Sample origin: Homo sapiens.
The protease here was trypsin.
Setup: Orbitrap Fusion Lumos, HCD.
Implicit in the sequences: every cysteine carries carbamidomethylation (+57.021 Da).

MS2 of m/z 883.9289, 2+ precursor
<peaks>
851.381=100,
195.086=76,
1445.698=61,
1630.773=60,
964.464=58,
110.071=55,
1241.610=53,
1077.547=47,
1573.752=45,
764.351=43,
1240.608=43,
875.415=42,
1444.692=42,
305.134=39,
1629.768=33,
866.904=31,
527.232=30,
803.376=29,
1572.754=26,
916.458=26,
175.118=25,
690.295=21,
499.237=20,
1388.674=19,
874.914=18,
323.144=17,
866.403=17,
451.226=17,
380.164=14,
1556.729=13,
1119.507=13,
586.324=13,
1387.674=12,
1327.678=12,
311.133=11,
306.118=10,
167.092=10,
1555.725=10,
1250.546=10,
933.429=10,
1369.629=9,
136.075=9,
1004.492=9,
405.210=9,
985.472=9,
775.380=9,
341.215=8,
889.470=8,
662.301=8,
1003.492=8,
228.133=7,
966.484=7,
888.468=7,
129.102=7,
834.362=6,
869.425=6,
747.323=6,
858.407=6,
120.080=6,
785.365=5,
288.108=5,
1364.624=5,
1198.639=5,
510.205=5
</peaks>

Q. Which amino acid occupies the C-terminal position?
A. R (arginine).

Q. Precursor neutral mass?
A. With 1.00728 as the proton mass, (m/z − 1.00728) × 2 = 1765.843 Da.

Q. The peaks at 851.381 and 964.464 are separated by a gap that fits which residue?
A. The residue matching the gap of 113.083 is leucine or isoleucine (L/I), residue mass 113.084.

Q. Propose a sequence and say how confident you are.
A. HGQGFYLISPSEFER
Confidence in the match: 99%

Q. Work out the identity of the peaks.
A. 110.071 is imm H, 120.080 is imm F, 136.075 is imm Y, 167.092 is a2, 175.118 is y1, 195.086 is b2, 305.134 is b3-H2O, 306.118 is b3-NH3, 323.144 is b3, 380.164 is b4, 451.226 is y3, 499.237 is a5, 510.205 is b5-NH3, 527.232 is b5, 662.301 is a6, 690.295 is b6, 747.323 is y6-NH3, 764.351 is y6, 775.380 is a7, 785.365 is b7-H2O, 803.376 is b7, 834.362 is y7-NH3, 851.381 is y7, 874.914 is precursor-H2O 2+, 875.415 is precursor-NH3 2+, 888.468 is a8, 916.458 is b8, 964.464 is y8, 985.472 is b9-H2O, 1003.492 is b9, 1004.492 is b9 isotope, 1077.547 is y9, 1240.608 is y10, 1241.610 is y10 isotope, 1387.674 is y11, 1388.674 is y11 isotope, 1444.692 is y12, 1445.698 is y12 isotope, 1555.725 is y13-NH3, 1556.729 is y13-NH3 isotope, 1572.754 is y13, 1573.752 is y13 isotope, 1629.768 is y14, 1630.773 is y14 isotope